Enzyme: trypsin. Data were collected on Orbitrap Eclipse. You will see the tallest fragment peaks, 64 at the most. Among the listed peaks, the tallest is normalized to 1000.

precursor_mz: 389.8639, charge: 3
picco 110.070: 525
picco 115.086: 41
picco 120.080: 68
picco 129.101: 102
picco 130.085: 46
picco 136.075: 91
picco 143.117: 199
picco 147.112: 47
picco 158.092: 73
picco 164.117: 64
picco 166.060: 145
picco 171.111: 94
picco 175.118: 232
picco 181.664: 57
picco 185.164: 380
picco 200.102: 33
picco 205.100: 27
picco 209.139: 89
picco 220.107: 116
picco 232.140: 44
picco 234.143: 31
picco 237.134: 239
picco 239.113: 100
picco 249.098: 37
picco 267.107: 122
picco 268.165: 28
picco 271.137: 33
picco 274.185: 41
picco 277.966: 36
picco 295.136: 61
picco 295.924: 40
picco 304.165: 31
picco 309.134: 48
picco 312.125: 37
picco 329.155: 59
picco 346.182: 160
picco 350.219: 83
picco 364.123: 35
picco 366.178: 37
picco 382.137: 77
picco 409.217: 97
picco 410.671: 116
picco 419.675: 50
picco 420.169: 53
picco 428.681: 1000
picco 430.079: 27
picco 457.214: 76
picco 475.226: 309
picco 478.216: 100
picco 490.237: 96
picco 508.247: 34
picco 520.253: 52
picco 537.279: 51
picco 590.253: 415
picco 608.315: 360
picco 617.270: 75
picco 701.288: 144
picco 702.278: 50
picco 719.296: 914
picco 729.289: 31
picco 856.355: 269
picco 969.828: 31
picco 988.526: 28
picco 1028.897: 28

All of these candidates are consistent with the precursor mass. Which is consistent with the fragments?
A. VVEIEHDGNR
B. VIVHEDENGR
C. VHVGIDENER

The answer is B, VIVHEDENGR.

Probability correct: 0.99
Annotated peaks:
110.070 → imm(H)
158.092 → y1-NH3
175.118 → y1
185.164 → a2
209.139 → int. VH-CO
232.140 → y2
237.134 → int. VH
239.113 → int. HE-CO
249.098 → int. HE-H2O
267.107 → int. HE
329.155 → y3-NH3
346.182 → y3
350.219 → int. IVH
364.123 → int. HED-H2O
366.178 → int. VHE
382.137 → int. HED
419.675 → y7-H2O 2+
420.169 → y7-NH3 2+
428.681 → y7 2+
457.214 → y4-H2O
475.226 → y4
478.216 → y8 2+
590.253 → y5
701.288 → y6-H2O
719.296 → y6
856.355 → y7